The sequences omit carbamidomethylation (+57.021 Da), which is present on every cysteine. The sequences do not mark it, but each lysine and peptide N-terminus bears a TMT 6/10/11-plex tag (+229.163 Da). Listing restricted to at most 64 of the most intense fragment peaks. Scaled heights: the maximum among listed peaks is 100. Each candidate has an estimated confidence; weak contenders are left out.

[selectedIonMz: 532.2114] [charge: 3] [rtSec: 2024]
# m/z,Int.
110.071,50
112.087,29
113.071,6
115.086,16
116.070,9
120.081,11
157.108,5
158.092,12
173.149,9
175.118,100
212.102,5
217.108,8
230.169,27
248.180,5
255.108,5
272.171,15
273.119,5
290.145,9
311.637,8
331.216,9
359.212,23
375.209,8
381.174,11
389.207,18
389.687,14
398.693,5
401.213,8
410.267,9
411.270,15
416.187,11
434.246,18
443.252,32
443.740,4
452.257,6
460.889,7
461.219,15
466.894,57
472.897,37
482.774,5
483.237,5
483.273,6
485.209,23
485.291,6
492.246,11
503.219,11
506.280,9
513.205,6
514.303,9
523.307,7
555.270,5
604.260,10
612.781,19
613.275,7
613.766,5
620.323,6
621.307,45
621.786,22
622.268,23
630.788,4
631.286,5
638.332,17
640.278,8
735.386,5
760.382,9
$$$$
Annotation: 175.118 (y1 +R), 290.145 (y2 +D), 359.212 (b1 +E), 506.280 (b2 +F), 621.307 (b3 +D), 389.207 (b4^2 +R), 157.108 (y1-H2O), 158.092 (y1-NH3), 273.119 (y2-NH3), 416.187 (y4-H3PO4), 760.382 (b4-NH3), 492.246 (b6-H3PO4^2), 604.260 (b8-H3PO4^2), 331.216 (a1), 110.071 (imm H), 112.087 (imm R-NH3), 120.081 (imm F), 230.169 (cleaved tag)
ID: EFDRHS(ph)GS(ph)DR
Match confidence: secure
Modified residues: phosphorylation on S6 and phosphorylation on S8 | Molecular formula: C56[13C]4H94N19[15N]O27P2 | Calculated mass: 1593.6177 Da | Backbone bonds with an ion: 6 of 9 | Source protein: SERPINE1 mRNA-binding protein 1 (SERBP1, Q8NC51) | Protein positions: 192-201 | Observed mass: 1593.612 Da

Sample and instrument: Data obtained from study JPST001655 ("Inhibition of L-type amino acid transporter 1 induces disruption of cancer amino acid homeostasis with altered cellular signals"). Sample from Homo sapiens. Sample conditions: material: biliary tract cancer cells; strain: KKU-100; time: 15 min; extract: Fe(III)-IMAC phosphopeptide enrichment. Peptides were produced with trypsin as the protease. Spectra were acquired on Q Exactive.